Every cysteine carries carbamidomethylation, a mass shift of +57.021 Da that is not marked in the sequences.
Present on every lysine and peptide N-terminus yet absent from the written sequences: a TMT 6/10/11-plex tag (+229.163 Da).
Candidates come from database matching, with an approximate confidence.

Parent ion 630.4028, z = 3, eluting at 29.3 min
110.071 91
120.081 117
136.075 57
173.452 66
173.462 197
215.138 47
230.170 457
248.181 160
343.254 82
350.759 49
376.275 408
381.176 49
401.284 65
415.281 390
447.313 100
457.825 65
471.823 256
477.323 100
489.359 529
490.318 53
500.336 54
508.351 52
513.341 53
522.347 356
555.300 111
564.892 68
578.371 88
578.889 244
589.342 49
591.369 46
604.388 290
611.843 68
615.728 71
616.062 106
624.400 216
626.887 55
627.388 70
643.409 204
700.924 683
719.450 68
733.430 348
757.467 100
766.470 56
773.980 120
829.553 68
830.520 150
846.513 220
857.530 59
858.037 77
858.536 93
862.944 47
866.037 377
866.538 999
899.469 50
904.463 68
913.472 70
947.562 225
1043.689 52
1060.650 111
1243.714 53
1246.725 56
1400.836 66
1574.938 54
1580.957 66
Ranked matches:
- LKELTLEDLK, 0.99
PTMs: only the fixed ones
Elemental formula: C78[13C]12H156N15[15N]3O24
Calculated monoisotopic mass: 1888.1854 Da
Precursor error: +0.6 ppm
Intensity explained: 56%
Protein: Monocyte differentiation antigen CD14 (CD14, P08571)
Residues: 118-127
Stretches of unproven order: none
Fragment annotation:
- internal-LT, 215.14
- tag ion, 230.17
- b1, 343.25
- b2++, 350.76
- y1, 376.28
- b3++, 415.28
- b4++, 471.82
- y2, 489.36
- b5-H2O++, 513.34
- b5++, 522.35
- b6++, 578.89
- y3, 604.39
- parent-H2O+++, 624.40
- b7++, 643.41
- b8++, 700.92
- y4, 733.43
- b9++, 757.47
- y9++, 773.98
- b3, 829.55
- y5, 846.51
- y6, 947.56
- b5, 1043.69
- y7, 1060.65
- b8, 1400.84

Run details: The sample was sourced from Homo sapiens. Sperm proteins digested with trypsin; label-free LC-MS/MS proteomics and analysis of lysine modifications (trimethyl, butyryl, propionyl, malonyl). Sample conditions: material: sperm from semen; clinical group: normal. Proteins were subjected to digestion with trypsin. Instrument: Orbitrap Fusion, HCD.